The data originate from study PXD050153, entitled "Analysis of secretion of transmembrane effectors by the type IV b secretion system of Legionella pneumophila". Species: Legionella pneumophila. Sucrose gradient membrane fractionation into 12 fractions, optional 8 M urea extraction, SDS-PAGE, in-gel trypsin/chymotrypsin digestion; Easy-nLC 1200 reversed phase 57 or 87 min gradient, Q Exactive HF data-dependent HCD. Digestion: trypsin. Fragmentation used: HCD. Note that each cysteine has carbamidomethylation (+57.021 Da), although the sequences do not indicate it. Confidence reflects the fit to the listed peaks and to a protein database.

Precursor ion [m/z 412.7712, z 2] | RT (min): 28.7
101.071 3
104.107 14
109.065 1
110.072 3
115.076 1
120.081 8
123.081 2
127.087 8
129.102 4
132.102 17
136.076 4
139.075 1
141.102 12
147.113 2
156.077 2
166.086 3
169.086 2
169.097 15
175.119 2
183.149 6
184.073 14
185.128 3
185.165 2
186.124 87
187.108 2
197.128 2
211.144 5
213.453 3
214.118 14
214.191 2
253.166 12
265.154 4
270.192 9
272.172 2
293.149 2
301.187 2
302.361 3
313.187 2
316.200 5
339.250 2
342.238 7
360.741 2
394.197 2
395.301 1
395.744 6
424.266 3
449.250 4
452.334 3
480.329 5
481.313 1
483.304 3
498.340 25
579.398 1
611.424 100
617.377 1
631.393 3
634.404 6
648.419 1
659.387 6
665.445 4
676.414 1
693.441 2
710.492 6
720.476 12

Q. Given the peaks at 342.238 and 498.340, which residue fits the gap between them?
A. The gap equals 156.102 and corresponds to arginine (R), which has a residue mass of 156.101.

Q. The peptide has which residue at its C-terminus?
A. Leucine or isoleucine, L/I.

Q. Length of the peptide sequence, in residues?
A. A total of 7 residues.

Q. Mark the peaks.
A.
  132.102 y1 +L
  342.238 y3 +PI
  498.340 y4 +R
  611.424 y5 +I
  710.492 y6 +V
  214.118 b2 +NV
  483.304 b4 +IR
  693.441 b6 +PI
  480.329 y4-H2O
  481.313 y4-NH3
  676.414 b6-NH3
  186.124 a2
  665.445 a6
  183.149 int PI-CO
  211.144 int PI
  270.192 int IR

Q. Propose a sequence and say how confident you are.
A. NVIRPIL
Confidence in the match: 0.98
Competing matches: none found